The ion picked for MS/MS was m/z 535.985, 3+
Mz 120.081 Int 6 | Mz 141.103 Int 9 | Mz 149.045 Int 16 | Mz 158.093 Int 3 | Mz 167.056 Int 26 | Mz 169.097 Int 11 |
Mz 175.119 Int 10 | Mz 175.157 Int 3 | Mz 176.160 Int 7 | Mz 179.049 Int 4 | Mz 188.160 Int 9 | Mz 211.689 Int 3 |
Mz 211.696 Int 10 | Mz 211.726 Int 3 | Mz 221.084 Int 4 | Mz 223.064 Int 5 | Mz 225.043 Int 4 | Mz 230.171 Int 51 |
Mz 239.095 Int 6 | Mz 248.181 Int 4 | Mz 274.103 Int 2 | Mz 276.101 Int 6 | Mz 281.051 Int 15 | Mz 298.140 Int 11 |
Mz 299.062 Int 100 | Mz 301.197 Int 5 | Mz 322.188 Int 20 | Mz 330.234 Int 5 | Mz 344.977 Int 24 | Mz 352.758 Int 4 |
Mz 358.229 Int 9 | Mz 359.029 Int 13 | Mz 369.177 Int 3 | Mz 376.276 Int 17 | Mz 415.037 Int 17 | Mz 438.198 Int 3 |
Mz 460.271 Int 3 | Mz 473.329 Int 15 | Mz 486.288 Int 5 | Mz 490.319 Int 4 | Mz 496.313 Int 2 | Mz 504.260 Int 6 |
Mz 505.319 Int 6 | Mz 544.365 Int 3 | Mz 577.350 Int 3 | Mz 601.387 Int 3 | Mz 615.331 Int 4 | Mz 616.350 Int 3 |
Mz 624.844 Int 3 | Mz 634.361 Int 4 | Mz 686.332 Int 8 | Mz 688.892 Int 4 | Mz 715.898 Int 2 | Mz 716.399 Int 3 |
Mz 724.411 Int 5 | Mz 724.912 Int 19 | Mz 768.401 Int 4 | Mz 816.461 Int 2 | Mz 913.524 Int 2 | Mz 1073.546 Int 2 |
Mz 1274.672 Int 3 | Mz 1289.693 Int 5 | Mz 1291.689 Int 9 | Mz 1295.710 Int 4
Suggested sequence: (tmt)-QQEK(tmt)EEK(tmt)
Reliability: very likely, 90%
Modified residues: a TMT 6/10/11-plex tag on the N-terminus, a TMT 6/10/11-plex tag on K4 and a TMT 6/10/11-plex tag on K7 | Chemical formula: C61[13C]12H123N14[15N]3O22 | Theoretical neutral mass: 1604.9342 Da | Cleavages seen: 6 of 6 | Protein's organism: Mus musculus | Neutral mass: 1604.933 Da
Labelled peaks:
ion	m/z
tag ion	230.171
a(1)	330.234
b(1)	358.229
y(1)	376.276
b(2)	486.288
y(4)^2	496.313
y(2)	505.319
b(3)	615.331
y(3)-18	616.350
y(3)	634.361

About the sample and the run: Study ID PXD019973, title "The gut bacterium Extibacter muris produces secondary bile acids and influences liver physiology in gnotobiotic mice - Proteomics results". Origin (species): Mus musculus. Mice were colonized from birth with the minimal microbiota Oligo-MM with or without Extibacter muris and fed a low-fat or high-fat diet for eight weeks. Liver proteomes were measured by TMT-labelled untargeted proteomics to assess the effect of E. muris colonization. Digest: trypsin. The experiment used Q Exactive HF as its mass spectrometer.